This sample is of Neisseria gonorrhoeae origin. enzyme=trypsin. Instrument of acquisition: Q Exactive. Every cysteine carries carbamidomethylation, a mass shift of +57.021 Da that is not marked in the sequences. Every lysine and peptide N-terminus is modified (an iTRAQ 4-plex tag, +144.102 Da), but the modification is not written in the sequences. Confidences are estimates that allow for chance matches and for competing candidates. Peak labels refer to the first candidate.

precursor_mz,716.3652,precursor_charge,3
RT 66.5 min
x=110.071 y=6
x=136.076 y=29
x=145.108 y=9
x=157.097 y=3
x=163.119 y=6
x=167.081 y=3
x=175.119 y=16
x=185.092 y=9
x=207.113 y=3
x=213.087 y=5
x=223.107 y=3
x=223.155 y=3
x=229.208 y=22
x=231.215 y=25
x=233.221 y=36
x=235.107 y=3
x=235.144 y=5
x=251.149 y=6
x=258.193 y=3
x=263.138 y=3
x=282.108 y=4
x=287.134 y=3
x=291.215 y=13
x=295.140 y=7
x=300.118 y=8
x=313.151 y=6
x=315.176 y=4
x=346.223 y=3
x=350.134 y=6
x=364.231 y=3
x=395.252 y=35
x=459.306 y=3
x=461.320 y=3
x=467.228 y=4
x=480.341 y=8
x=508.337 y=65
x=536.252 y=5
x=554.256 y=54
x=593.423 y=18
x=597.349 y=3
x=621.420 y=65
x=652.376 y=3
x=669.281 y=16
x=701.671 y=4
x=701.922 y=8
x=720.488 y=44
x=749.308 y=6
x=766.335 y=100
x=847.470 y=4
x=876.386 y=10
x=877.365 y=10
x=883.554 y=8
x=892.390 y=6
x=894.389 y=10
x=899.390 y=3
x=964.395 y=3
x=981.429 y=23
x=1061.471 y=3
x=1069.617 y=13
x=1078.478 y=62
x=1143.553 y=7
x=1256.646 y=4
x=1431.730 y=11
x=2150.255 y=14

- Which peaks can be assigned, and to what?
  y1	175.119
y3	467.228
y4	554.256
y5	669.281
y6	766.335
y7	894.389
y8	981.429
y9	1078.478
b1	258.193
b2	395.252
b3	508.337
b4	621.420
b5	720.488
b6	883.554
b8	1069.617
y2-NH3	287.134
y4-H2O	536.252
y6-NH3	749.308
y7-H2O	876.386
y7-NH3	877.365
y8-NH3	964.395
a3	480.341
a4	593.423
int PS-CO	157.097
int PS-H2O	167.081
int PS	185.092
int YA-CO	207.113
int DP	213.087
int HL-CO	223.155
int YA	235.107
int VY-CO	235.144
int HL	251.149
int VY	263.138
int DPS-H2O	282.108
int PSQ-H2O	295.140
int DPS	300.118
int PSQ	313.151
int YAD	350.134
int HLI	364.231
imm. H	110.071
imm. Y	136.076
cleaved tag	145.108

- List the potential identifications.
  IHLIVYADPSQPDSYER [0.99]